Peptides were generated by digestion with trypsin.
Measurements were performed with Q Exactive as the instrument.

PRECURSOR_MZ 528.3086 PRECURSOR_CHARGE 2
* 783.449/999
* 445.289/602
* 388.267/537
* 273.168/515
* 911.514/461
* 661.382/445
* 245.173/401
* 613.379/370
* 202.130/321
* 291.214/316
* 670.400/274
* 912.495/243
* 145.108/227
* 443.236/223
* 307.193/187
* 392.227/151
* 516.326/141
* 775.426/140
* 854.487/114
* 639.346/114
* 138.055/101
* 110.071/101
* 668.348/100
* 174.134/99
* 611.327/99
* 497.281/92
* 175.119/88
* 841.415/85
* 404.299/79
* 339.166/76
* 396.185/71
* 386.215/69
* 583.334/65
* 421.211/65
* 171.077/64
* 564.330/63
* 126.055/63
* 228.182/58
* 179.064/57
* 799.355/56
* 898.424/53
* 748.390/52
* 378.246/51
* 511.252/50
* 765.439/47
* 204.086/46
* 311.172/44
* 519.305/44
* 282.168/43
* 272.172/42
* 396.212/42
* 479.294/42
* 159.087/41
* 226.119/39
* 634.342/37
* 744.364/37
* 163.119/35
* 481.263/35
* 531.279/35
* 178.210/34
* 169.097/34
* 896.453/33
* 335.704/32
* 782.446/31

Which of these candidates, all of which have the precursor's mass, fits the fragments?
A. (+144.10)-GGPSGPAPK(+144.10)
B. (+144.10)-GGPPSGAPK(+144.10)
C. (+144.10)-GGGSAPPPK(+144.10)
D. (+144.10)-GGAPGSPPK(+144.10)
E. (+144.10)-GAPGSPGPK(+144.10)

Option E.

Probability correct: 0.90
Explained peaks:
783.449,y7
445.289,y3
388.267,y2
273.168,b2
245.173,a2
202.130,b1
291.214,y1
145.108,intact tag
392.227,y7^2
854.487,y8
668.348,b7
174.134,a1
611.327,b6
339.166,int. PGSP
396.185,int. PGSPG
583.334,a6
765.439,y7-H2O
519.305,precursor-H2O^2
226.119,int. APG
169.097,int. AP